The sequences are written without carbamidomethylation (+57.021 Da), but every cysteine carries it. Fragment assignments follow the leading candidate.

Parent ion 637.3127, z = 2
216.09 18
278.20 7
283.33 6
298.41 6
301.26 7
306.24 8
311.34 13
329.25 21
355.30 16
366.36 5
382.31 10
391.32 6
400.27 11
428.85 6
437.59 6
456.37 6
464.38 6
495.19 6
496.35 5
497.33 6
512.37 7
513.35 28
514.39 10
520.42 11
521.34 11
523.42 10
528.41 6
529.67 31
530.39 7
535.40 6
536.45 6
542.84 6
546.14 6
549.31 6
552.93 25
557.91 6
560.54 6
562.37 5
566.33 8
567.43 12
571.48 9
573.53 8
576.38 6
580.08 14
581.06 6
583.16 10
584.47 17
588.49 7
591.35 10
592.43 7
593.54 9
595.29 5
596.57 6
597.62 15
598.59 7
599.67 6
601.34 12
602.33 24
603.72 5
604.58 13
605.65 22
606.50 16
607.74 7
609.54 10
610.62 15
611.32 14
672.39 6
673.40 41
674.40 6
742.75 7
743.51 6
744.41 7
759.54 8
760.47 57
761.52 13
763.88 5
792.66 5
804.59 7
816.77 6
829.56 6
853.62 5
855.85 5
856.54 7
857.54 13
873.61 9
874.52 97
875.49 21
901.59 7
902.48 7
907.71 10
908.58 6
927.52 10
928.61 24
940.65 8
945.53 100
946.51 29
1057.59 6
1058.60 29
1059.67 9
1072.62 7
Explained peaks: 298.41: y2 +IR(+10.01); 355.30: y3 +G; 456.37: y4 +T; 513.35: y5 +G; 673.40: y6 +C; 760.47: y7 +S; 874.52: y8 +N; 945.53: y9 +A; 1058.60: y10 +L; 529.67: y10++; 216.09: b2 +NT; 329.25: b3 +L; 400.27: b4 +A; 601.34: b6 +NS; 856.54: y8-H2O; 927.52: y9-H2O; 382.31: b4-H2O; 497.33: b5-NH3; 744.41: b7-NH3; 1072.62: b11-NH3; 301.26: a3; 674.40: y6 isotope; 761.52: y7 isotope; 875.49: y8 isotope; 946.51: y9 isotope; 1059.67: y10 isotope
Proposed sequence: NTLANSCGTGIR(+10.01) (very strong)
Monoisotopic mass: 1272.6120 Da
Precursor mass error: -0.9 ppm
Matched intensity: 48%
Order not shown by the fragments: N1-T2, I11-R12

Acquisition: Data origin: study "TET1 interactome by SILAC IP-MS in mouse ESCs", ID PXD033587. In terms of species, the sample is from Mus musculus. The study asks whether TET1 has catalytic activity-independent functions at bivalent genes in mouse embryonic stem cells by mapping its protein interactome. FLAG-tagged TET1 immunoprecipitates were compared with empty-vector immunoprecipitates by SILAC, in two label-swapped biological replicates. The sample: material: embryonic stem cells; silac mix: empty vector IP (light) vs Tet1 FLAG IP (heavy). Digested with trypsin. The instrument was LTQ Orbitrap Velos, and the fragmentation method was CID. Fragment tolerance: 0.5 m/z.